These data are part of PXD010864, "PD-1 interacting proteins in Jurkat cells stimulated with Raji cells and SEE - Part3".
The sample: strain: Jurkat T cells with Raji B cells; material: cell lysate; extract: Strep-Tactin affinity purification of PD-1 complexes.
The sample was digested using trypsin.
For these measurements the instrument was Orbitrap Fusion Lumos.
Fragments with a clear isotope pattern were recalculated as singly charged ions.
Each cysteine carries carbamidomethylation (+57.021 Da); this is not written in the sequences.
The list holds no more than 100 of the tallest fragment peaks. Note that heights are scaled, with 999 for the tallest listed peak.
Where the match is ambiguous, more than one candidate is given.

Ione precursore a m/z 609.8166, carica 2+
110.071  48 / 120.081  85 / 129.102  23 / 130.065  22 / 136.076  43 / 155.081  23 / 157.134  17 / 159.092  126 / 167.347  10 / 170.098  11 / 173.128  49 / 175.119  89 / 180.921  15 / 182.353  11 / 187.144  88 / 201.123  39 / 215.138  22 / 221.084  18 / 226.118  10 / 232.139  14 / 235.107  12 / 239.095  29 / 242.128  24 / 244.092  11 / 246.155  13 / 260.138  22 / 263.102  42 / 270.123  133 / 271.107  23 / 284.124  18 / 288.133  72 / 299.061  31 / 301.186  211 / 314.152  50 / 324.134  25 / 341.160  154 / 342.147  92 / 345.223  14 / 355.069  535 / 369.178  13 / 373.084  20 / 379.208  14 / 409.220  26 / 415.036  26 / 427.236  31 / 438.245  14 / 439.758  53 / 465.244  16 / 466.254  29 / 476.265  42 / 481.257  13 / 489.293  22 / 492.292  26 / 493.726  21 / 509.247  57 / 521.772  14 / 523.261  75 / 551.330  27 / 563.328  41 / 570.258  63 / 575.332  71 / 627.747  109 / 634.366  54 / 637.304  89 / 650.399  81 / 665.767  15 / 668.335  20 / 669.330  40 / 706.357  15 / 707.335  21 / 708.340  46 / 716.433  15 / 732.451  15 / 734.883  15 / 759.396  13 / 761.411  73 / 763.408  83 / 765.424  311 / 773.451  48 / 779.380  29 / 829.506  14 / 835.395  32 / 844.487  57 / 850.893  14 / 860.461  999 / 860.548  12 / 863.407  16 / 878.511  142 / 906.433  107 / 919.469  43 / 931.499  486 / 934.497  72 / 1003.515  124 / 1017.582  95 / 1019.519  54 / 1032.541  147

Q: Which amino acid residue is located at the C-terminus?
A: R = arginine.

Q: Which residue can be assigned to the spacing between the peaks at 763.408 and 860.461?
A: A residue mass of 97.053, that of proline (P), matches the observed gap of 97.053.

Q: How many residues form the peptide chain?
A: Residue count: 11.

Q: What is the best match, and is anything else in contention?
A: WTAPEAALFGR
Estimated confidence: firm, 99%

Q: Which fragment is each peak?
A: [(860.461, "y8"), (931.499, "y9"), (341.160, "b3-H2O"), (1032.541, "y10"), (270.123, "b2-H2O"), (159.092, "immonium W"), (175.119, "y1"), (120.081, "immonium F"), (763.408, "y7"), (288.133, "b2"), (634.366, "y6"), (563.328, "y5"), (466.254, "y9^2+"), (492.292, "y4"), (260.138, "a2"), (379.208, "y3"), (232.139, "y2"), (369.178, "int APEA")]